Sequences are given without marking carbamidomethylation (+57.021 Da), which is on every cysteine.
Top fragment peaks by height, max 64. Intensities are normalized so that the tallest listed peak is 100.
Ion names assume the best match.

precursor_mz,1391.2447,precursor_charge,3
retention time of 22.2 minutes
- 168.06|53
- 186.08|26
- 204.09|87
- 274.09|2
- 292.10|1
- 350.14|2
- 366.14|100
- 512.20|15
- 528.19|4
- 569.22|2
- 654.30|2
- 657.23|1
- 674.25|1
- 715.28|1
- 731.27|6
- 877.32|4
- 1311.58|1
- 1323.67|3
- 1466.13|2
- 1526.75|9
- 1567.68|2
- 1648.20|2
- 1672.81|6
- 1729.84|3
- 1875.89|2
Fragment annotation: no assignments
Likeliest peptide: not identified

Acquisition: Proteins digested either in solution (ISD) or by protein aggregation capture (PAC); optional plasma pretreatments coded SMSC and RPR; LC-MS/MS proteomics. Digestion enzyme: trypsin. The data were collected using HCD fragmentation.